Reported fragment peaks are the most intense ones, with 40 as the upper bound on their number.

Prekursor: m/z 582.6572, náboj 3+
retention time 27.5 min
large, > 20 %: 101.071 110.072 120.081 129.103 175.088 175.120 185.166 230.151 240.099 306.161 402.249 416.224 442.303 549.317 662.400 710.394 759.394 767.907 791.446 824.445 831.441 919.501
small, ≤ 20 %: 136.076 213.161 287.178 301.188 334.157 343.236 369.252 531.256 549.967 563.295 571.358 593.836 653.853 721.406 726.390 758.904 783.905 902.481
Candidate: TKLVEQQQELFNLR [99%]
Modified residues: none
Theoretical neutral mass: 1744.9472 Da
Precursor error: +1.5 ppm
From protein: Large ribosomal subunit protein uL29 (rpmC, Q72CH2)
Position in protein: 16-29
Measured neutral mass: 1744.950 Da
Fragment assignments: 101.07 (imm(Q)); 120.08 (imm(F)); 175.12 (y1); 230.15 (b2); 343.24 (b3); 402.25 (y3); 442.30 (b4); 549.32 (y4); 662.40 (y5); 758.90 (y12²⁺); 791.45 (y6); 902.48 (y7-NH3); 919.50 (y7)

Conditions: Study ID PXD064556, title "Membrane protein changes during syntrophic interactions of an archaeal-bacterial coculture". Organisms in this study: Nitratidesulfovibrio vulgaris str. Hildenborough and Methanococcus maripaludis S2. Experimental condition: material: whole cells; medium: CCMA medium, anaerobic, 37 °C; time: stationary phase. Proteolytic enzyme: trypsin. Fragmentation: HCD; instrument: Orbitrap Exploris 480.